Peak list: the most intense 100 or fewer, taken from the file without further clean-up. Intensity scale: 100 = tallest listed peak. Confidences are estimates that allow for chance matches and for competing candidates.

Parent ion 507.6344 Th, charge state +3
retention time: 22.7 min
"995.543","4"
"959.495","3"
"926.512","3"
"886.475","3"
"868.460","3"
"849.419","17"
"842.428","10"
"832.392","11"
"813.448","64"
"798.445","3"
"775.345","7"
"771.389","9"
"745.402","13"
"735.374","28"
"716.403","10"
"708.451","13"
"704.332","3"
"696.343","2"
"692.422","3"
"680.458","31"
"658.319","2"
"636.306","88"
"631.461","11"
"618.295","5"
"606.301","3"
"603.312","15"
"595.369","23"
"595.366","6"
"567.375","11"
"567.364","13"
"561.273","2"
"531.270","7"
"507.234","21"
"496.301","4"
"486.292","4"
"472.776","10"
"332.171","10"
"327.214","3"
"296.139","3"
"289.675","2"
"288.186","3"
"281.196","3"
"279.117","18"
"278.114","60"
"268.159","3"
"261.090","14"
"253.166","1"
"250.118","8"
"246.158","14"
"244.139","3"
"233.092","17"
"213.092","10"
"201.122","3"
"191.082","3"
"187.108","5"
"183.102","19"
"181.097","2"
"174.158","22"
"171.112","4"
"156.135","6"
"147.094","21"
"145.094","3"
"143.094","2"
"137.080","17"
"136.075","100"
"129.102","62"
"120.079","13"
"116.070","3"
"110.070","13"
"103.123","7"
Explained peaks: {"246.158": "y2", "181.097": "y3++", "603.312": "y5", "716.403": "y6", "813.448": "y7", "496.301": "b4", "595.366": "b5", "708.451": "b6", "289.675": "b5-NH3++", "567.375": "a5", "680.458": "a6"}
Top hit: KRPNVIPIIEDAR [90%]
Mods: none
Calculated mass: 1519.8835 Da
Error: -1.4 ppm
Share of listed intensity explained: 18%
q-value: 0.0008

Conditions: Protease for the digest: trypsin.